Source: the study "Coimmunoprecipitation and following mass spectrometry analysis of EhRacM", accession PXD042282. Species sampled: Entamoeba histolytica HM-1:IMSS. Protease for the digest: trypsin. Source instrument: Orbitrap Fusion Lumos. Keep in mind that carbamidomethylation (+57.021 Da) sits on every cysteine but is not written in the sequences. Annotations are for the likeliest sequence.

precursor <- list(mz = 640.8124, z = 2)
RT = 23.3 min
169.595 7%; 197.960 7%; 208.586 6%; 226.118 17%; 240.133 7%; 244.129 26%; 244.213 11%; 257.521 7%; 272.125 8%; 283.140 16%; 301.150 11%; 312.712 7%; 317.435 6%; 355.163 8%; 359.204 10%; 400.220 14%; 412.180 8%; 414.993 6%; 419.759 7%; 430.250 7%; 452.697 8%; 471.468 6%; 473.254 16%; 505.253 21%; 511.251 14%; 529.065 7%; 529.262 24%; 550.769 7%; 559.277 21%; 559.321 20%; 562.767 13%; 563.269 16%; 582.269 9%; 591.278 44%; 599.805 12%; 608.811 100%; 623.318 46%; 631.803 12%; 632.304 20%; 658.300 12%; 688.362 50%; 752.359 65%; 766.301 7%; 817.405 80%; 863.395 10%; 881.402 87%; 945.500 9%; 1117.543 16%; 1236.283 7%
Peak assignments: 623.318 is y5, 752.359 is y6, 881.402 is y7, 505.253 is y8^2+, 562.767 is y9^2+, 591.278 is y10^2+, 272.125 is b3, 400.220 is b4, 529.262 is b5, 658.300 is b6, 359.204 is y3-CH4SO, 559.321 is y5-CH4SO, 688.362 is y6-CH4SO, 817.405 is y7-CH4SO, 863.395 is y7-H2O, 945.500 is y8-CH4SO, 473.254 is y8-CH4SO^2+, 1117.543 is y10-CH4SO, 559.277 is y10-CH4SO^2+, 582.269 is y10-H2O^2+, 511.251 is b5-H2O, 244.129 is a3, 608.811 is precursor-CH4SO^2+, 631.803 is precursor-H2O^2+, 632.304 is precursor-NH3^2+, 301.150 is internal GDK, 563.269 is y9^2+ 13C
Peptide: VGDKEESIM[+15.9949]TR, probability 0.99
PTMs: oxidation on M9
Molecular formula: C51H89N15O21S
Mass error: +1.9 ppm
Bonds covered: 6 of 10
From protein: H(+)-transporting two-sector ATPase (EHI_043010, A0A8U0WNY3)
Protein positions: 290-300
Protein's organism: Entamoeba histolytica
Order not fixed by the main ion series: S7-R11